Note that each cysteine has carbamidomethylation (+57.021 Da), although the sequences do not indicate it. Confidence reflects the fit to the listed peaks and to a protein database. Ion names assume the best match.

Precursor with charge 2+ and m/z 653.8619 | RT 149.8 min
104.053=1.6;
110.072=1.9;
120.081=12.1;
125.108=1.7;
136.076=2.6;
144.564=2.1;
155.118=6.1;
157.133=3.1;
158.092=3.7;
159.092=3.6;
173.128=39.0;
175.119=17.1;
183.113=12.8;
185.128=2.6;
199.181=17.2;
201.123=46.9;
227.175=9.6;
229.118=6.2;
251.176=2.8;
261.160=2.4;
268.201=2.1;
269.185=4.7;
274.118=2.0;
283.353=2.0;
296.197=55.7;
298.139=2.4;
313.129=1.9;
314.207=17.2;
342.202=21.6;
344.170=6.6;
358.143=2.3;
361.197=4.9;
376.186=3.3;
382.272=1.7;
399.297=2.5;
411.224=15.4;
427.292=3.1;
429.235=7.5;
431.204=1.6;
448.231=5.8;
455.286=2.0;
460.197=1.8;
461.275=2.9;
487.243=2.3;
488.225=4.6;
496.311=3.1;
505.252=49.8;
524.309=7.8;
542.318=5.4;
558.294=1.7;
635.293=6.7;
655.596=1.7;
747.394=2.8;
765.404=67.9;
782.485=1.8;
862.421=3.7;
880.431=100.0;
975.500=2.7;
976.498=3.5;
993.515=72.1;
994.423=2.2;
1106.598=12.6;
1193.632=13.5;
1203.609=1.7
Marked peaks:
y1: 175.119
y2: 361.197
y3: 448.231
y4: 505.252
y6: 765.404
y7: 880.431
y8: 993.515
y9: 1106.598
y10: 1193.632
b2: 201.123
b3: 314.207
b4: 427.292
b5: 542.318
y1-NH3: 158.092
y2-NH3: 344.170
y3-NH3: 431.204
y4-H2O: 487.243
y4-NH3: 488.225
y5-NH3: 635.293
y6-H2O: 747.394
y7-H2O: 862.421
y8-H2O: 975.500
b2-H2O: 183.113
b3-H2O: 296.197
b5-H2O: 524.309
a2: 173.128
a4: 399.297
internal IL-CO: 199.181
internal IL: 227.175
internal LD: 229.118
internal LF: 261.160
internal SW: 274.118
internal ILD: 342.202
internal DLF: 376.186
internal SILD: 429.235
internal ILDL: 455.286
immonium F: 120.081
immonium W: 159.092
Best candidate: LSILDLFGSWR
Est. probability: 99%
PTMs: none
Bonds covered: 9 of 10
Protein's organism: Dicentrarchus labrax
Precursor neutral mass: 1305.709 Da

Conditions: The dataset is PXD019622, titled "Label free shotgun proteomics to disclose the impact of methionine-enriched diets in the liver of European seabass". Organism: Dicentrarchus labrax. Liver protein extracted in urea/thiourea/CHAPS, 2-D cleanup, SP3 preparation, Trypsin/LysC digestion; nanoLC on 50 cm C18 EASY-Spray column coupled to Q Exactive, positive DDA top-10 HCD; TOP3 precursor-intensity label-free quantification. Sample details: material: liver; time: 85 days of feeding. Protein digestion was performed with trypsin. Recorded on Q Exactive.